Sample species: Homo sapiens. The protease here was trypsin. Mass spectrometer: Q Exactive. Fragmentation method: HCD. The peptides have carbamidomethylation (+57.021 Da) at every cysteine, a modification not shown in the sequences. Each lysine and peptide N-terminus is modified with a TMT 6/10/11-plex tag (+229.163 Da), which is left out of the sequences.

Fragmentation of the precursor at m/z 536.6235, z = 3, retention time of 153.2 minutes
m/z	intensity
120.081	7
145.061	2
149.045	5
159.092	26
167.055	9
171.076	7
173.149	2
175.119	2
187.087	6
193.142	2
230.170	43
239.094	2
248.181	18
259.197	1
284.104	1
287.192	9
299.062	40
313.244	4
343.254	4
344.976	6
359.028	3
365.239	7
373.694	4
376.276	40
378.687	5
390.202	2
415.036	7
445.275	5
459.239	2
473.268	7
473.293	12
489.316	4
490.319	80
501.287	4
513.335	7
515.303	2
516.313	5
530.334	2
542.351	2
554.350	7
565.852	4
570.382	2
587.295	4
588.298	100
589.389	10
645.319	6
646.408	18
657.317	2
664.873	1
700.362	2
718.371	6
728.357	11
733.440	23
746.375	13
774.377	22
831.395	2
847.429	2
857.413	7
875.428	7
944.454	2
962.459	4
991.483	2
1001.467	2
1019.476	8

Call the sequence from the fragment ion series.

Precursor at m/z 536.6235 and 3+, hence neutral mass 1606.849 Da.

Beginning at water plus a proton (19.018), read the y ions from the C-terminus:
y1 376.276: +357.258 = K(+229.16)
y2 490.319: +114.043 = N
y3 589.389: +99.070 = V
y4 646.408: +57.019 = G
y5 733.440: +87.032 = S
Remaining mass between the last y ion and MH+: 874.42 = residues not identified by this step

b ladder as read from the N-terminus, with a proton (1.007) as the base:
b1 287.192: +286.185 = G with the terminal +229.16
b2 473.268: +186.076 = W
b3 588.298: +115.030 = D
b4 774.377: +186.079 = W
b5 875.428: +101.051 = T
b6 962.459: +87.031 = S
b7 1019.476: +57.017 = G
Beyond the last b ion, up to the whole peptide (MH+, less water): 570.37 = residues not identified by this step

So the match is GWDWTSGVNK, and its mass works out to 1606.851 Da.

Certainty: confident, 99%
Labelled peaks:
mz,ion
588.298,b3
490.319,y2
230.170,cleaved tag
376.276,y1
159.092,imm(W)
733.440,y5
774.377,b4
646.408,y4
473.293,y2-NH3
589.389,y3
287.192,b1
1019.476,b7
473.268,b2
875.428,b5
857.413,b5-H2O
445.275,a2
962.459,b6
991.483,a7
944.454,b6-H2O
847.429,a5
1001.467,b7-H2O
145.061,int. SG
259.197,a1